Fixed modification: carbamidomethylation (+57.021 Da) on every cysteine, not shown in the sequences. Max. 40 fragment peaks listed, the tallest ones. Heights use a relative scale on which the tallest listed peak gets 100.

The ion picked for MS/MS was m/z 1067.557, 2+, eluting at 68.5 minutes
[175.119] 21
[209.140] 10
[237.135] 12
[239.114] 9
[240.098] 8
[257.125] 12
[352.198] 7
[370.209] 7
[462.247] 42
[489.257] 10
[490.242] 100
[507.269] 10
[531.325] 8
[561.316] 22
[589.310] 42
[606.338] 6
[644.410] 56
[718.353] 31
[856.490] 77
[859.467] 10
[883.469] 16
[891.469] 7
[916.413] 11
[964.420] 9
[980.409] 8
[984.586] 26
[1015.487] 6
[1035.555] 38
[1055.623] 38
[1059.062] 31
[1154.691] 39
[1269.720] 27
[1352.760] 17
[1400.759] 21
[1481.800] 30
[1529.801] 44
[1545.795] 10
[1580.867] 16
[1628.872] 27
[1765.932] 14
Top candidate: [Gln->pyro-Glu]-QQIHVEM[Oxidation]DVAKPDLTAALR (confident)
Elemental formula: C92H152N26O30S
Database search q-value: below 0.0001
Species: Felis catus
Residues the ladder does not order: Q1-Q2, P12-D13, T15-L18
Matched peaks:
mz,ion
175.119,y1
209.140,int. HV-CO
237.135,int. HV
240.098,b2
462.247,a4
490.242,b4
531.325,y5
561.316,a5
589.310,b5
644.410,y6
718.353,b6
856.490,y8
859.467,y16-CH4SO++
891.469,y16++
916.413,b8-CH4SO
980.409,b8
984.586,y9
1015.487,b9-CH4SO
1035.555,parent-CH4SO++
1055.623,y10
1154.691,y11
1269.720,y12
1352.760,y13-CH4SO
1481.800,y14-CH4SO
1545.795,y14
1580.867,y15-CH4SO

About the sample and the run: The analysed material came from Felis catus. Cleavage enzyme: trypsin. Instrument and fragmentation method: Q Exactive HF, HCD.